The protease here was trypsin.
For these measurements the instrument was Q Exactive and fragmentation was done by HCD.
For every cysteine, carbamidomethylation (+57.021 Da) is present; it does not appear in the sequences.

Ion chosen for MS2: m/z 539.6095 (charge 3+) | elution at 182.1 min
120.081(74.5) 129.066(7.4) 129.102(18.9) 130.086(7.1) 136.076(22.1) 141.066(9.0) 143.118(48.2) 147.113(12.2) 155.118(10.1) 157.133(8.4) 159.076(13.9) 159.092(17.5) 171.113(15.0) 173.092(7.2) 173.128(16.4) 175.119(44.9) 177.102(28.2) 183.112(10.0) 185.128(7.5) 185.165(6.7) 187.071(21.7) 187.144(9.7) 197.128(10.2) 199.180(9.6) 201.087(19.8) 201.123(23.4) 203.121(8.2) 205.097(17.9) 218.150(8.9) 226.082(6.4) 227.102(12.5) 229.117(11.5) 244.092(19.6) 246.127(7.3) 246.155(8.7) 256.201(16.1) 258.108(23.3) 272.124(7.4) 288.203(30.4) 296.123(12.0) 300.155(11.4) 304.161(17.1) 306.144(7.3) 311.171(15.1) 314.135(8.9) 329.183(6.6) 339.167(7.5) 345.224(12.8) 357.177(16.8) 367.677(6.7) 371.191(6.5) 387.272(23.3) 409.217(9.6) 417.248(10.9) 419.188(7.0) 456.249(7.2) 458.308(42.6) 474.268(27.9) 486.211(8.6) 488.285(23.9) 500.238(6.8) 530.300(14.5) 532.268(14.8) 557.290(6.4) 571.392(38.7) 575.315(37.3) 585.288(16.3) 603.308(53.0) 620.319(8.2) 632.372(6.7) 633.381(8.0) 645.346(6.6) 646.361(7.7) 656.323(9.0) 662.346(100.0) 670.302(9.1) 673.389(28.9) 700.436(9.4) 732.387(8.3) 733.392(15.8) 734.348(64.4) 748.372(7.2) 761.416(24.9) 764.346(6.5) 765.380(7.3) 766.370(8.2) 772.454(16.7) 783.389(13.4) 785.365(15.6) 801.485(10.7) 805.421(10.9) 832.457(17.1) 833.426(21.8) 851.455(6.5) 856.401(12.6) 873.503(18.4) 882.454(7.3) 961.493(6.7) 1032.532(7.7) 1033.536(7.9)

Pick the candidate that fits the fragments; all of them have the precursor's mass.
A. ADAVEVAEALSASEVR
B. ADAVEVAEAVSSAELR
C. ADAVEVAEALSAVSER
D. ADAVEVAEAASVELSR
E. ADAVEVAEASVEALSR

Choice B (ADAVEVAEAVSSAELR). Tally of matched b and y ions: 13 for A, 17 for B, 14 for C, 13 for D and 14 for E.

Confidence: 99%
Matched peaks:
ion	m/z
y6	662.35
y1	175.12
y5	575.32
y2	288.20
y7	761.42
y4	488.29
b3	258.11
b2	187.07
y8	832.46
b4	357.18
b6	585.29
b8	785.37
a2	159.08
b9	856.40
int(AVE)	300.16
y3	417.25
b7	656.32
y10	1032.53
b4-H2O	339.17
int(AEA)	272.12
y9	961.49
a4	329.18
int(VAEA)	371.19
a6	557.29
Another precursor seems to contribute: ENLPESLVMEEVAR (3+), giving b2 244.09, y2 246.16, y3 345.22, y4 474.27, y5 603.31, b6 670.30, y6 734.35, b7 783.39, b8 882.45, y9 1033.54